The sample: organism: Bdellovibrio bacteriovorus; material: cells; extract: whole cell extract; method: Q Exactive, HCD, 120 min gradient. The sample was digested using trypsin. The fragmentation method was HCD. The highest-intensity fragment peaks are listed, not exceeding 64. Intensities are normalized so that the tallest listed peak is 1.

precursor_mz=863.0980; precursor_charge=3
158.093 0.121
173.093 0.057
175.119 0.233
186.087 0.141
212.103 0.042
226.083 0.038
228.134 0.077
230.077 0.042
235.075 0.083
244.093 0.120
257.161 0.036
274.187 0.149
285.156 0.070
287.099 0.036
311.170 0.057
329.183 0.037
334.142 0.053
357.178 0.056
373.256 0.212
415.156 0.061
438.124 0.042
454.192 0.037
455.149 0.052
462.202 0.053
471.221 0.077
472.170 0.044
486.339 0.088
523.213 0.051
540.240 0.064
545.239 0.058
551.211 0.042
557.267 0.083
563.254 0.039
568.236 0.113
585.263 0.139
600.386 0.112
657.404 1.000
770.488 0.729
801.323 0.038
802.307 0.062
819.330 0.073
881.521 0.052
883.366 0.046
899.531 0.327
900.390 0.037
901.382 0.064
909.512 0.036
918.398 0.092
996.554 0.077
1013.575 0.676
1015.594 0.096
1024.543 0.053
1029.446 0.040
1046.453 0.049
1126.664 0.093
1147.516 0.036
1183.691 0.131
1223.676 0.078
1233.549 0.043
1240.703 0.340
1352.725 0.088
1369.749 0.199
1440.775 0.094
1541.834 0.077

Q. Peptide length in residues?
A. Number of residues: 25.

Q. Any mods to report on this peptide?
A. Yes, namely oxidation on M8.

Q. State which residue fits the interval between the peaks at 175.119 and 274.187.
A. The residue matching the gap of 99.068 is valine (V), residue mass 99.068.

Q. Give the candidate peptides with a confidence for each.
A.
1. NANDGISM[Oxidation]VQTAEGGLNEIGNIVVR, probability 99%

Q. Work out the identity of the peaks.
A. a2 158.093, internal TA 173.093, y1 175.119, b2 186.087, internal NE-H2O 226.083, internal VQ 228.134, internal ND 230.077, internal SM[Oxidation] 235.075, internal NE 244.093, y2-NH3 257.161, y2 274.187, internal GLN 285.156, internal NDG 287.099, internal VQT-H2O 311.170, internal VQT 329.183, internal SM[Oxidation]V 334.142, internal LNE 357.178, y3 373.256, b4 415.156, b5-NH3 455.149, internal SM[Oxidation]VQ 462.202, y4 486.339, a6 557.267, b6-NH3 568.236, b6 585.263, y5 600.386, y6 657.404, y7 770.488, b8-H2O 801.323, b8-NH3 802.307, b8 819.330, y8-H2O 881.521, y8 899.531, b9-H2O 900.390, b9 918.398, y9-NH3 996.554, y9 1013.575, b10 1046.453, y10 1126.664, b11 1147.516, y11 1183.691, y12-NH3 1223.676, y12 1240.703, y13-NH3 1352.725, y13 1369.749, y14 1440.775, y15 1541.834

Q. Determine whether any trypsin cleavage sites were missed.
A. No site was missed.

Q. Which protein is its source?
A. Flagellin (fliC5, Q6H8R3, Bdellovibrio bacteriovorus), residues 67 to 91 (other genes whose proteins hold it: 3).